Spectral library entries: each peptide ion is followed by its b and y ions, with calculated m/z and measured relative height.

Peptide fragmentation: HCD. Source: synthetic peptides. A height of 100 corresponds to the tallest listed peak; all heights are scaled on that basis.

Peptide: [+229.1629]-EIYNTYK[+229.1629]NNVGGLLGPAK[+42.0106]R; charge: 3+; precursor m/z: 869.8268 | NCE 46
175.119 ... 40% <y1> | 257.161 ... 2% <y4 2+> | 345.224 ... 3% <y2> | 359.213 ... 100% <b1> | 416.262 ... 2% <y3> | 472.297 ... 35% <b2>
513.314 ... 8% <y4> | 570.336 ... 14% <y5> | 635.360 ... 15% <b3> | 683.420 ... 4% <y6> | 742.911 ... 2% <b8 2+> | 749.403 ... 14% <b4>
799.933 ... 5% <b9 2+> | 849.467 ... 2% <b10 2+> | 850.451 ... 9% <b5> | 853.525 ... 3% <y8> | 906.488 ... 3% <b12 2+> | 910.547 ... 13% <y9>
1009.615 ... 3% <y10> | 1013.514 ... 6% <b6> | 1123.658 ... 3% <y11> | 1237.701 ... 4% <y12>

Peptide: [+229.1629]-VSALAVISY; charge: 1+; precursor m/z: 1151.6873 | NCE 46
182.081 ... 1% <y1> | 269.113 ... 1% <y2> | 329.239 ... 47% <b1> | 416.271 ... 92% <b2> | 487.308 ... 100% <b3> | 600.392 ... 51% <b4>
671.429 ... 15% <b5>

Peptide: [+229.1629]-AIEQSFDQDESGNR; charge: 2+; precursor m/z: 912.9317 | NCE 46
175.119 ... 37% <y1> | 289.162 ... 4% <y2> | 301.207 ... 100% <b1> | 346.183 ... 7% <y3> | 414.291 ... 34% <b2> | 433.215 ... 27% <y4>
543.334 ... 38% <b3> | 562.258 ... 34% <y5> | 671.393 ... 19% <b4> | 677.285 ... 3% <y6> | 758.425 ... 10% <b5> | 805.344 ... 15% <y7>
905.493 ... 2% <b6> | 920.370 ... 2% <y8> | 1020.520 ... 5% <b7> | 1067.439 ... 1% <y9>

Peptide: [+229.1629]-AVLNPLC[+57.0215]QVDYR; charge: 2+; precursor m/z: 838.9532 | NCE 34
175.119 ... 9% <y1> | 301.207 ... 27% <b1> | 338.182 ... 100% <y2> | 400.276 ... 28% <b2> | 453.209 ... 3% <y3> | 513.360 ... 21% <b3>
552.278 ... 2% <y4> | 627.403 ... 36% <b4> | 680.336 ... 1% <y5> | 724.456 ... 2% <b5> | 837.540 ... 8% <b6> | 840.367 ... 2% <y6>
997.570 ... 4% <b7> | 1050.504 ... 14% <y8> | 1125.629 ... 3% <b8> | 1164.547 ... 8% <y9> | 1224.697 ... 2% <b9> | 1277.631 ... 8% <y10>
1339.724 ... 12% <b10> | 1376.699 ... 5% <y11>

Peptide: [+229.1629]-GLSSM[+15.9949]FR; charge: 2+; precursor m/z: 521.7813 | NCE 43
175.119 ... 100% <y1> | 287.192 ... 35% <b1> | 322.187 ... 34% <y2> | 400.276 ... 50% <b2> | 487.308 ... 50% <b3> | 574.340 ... 99% <b4>
721.375 ... 7% <b5>

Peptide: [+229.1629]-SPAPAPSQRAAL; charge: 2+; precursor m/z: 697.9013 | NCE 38
132.102 ... 2% <y1> | 203.139 ... 3% <y2> | 317.202 ... 100% <b1> | 371.714 ... 6% <y7 2+> | 414.255 ... 3% <b2> | 430.277 ... 2% <y4>
455.759 ... 6% <y9 2+> | 485.292 ... 27% <b3> | 539.804 ... 2% <y11 2+> | 558.336 ... 1% <y5> | 561.317 ... 11% <b9 2+> | 582.345 ... 1% <b4>
596.835 ... 2% <b10 2+> | 632.354 ... 4% <b11 2+> | 653.382 ... 23% <b5> | 742.421 ... 9% <y7> | 813.458 ... 2% <y8> | 837.467 ... 2% <b7>
910.510 ... 13% <y9> | 965.525 ... 4% <b8> | 981.548 ... 3% <y10> | 1078.600 ... 27% <y11>

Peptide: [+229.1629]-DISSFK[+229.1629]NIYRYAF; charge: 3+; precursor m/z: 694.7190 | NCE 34
166.086 ... 24% <y1> | 237.123 ... 14% <y2> | 345.197 ... 77% <b1> | 458.281 ... 20% <b2> | 545.313 ... 16% <b3> | 556.288 ... 9% <y4>
568.839 ... 71% <b6 2+> | 625.861 ... 100% <b7 2+> | 632.345 ... 20% <b4> | 652.372 ... 10% <y8 2+> | 682.403 ... 83% <b8 2+> | 719.351 ... 15% <y5>
725.906 ... 11% <y9 2+> | 763.935 ... 48% <b9 2+> | 769.422 ... 11% <y10 2+> | 779.414 ... 7% <b5> | 812.938 ... 36% <y11 2+> | 832.435 ... 13% <y6>
869.480 ... 64% <y12 2+> | 946.478 ... 13% <y7>

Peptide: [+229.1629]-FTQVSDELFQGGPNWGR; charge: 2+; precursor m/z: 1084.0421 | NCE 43
175.119 ... 64% <y1> | 232.140 ... 24% <y2> | 377.239 ... 100% <b1> | 418.220 ... 17% <y3> | 478.286 ... 55% <b2> | 606.345 ... 72% <b3>
629.315 ... 19% <y5> | 686.337 ... 20% <y6> | 705.413 ... 27% <b4> | 743.358 ... 37% <y7> | 792.445 ... 19% <b5> | 907.472 ... 62% <b6>
1018.485 ... 26% <y9> | 1036.515 ... 71% <b7> | 1131.569 ... 19% <y10> | 1149.599 ... 26% <b8> | 1260.612 ... 51% <y11> | 1462.671 ... 20% <y13>
1561.739 ... 14% <y14>

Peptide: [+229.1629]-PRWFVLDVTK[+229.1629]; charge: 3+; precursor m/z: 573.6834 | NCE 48
242.166 ... 47% <b2 2+> | 335.205 ... 19% <b3 2+> | 376.276 ... 100% <y1> | 408.740 ... 38% <b4 2+> | 458.274 ... 20% <b5 2+> | 477.323 ... 72% <y2>
483.324 ... 24% <b2> | 514.816 ... 9% <b6 2+> | 572.329 ... 56% <b7 2+> | 576.392 ... 40% <y3> | 669.403 ... 5% <b3> | 691.419 ... 29% <y4>
804.503 ... 16% <y5> | 816.472 ... 17% <b4> | 915.540 ... 13% <b5> | 1143.651 ... 20% <b7>

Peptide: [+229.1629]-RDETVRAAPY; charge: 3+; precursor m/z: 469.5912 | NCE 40
182.081 ... 12% <y1> | 193.639 ... 10% <b1 2+> | 251.153 ... 59% <b2 2+> | 279.134 ... 100% <y2> | 315.674 ... 21% <b3 2+> | 366.198 ... 15% <b4 2+>
415.732 ... 15% <b5 2+> | 493.783 ... 18% <b6 2+> | 501.298 ... 6% <b2> | 529.301 ... 12% <b7 2+> | 564.820 ... 7% <b8 2+> | 577.309 ... 6% <y5>
676.378 ... 9% <y6> | 777.425 ... 15% <y7> | 830.457 ... 6% <b5> | 906.468 ... 9% <y8> | 1021.495 ... 4% <y9>

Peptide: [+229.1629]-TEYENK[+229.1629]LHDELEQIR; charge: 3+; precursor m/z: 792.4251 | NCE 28
175.119 ... 59% <y1> | 288.203 ... 8% <y2> | 331.218 ... 25% <b1> | 416.262 ... 27% <y3> | 460.260 ... 22% <b2> | 545.304 ... 5% <y4>
612.337 ... 40% <b6 2+> | 623.324 ... 11% <b3> | 658.388 ... 22% <y5> | 668.879 ... 40% <b7 2+> | 737.409 ... 18% <b8 2+> | 752.366 ... 22% <b4>
755.433 ... 8% <y10 2+> | 787.431 ... 100% <y6> | 794.922 ... 59% <b9 2+> | 812.454 ... 15% <y11 2+> | 859.443 ... 15% <b10 2+> | 866.409 ... 11% <b5>
902.458 ... 34% <y7> | 915.986 ... 11% <b11 2+> | 958.507 ... 18% <y13 2+> | 980.507 ... 29% <b12 2+> | 1023.029 ... 15% <y14 2+> | 1039.517 ... 36% <y8>
1044.536 ... 15% <b13 2+> | 1101.078 ... 30% <b14 2+> | 1152.601 ... 22% <y9> | 1223.667 ... 5% <b6>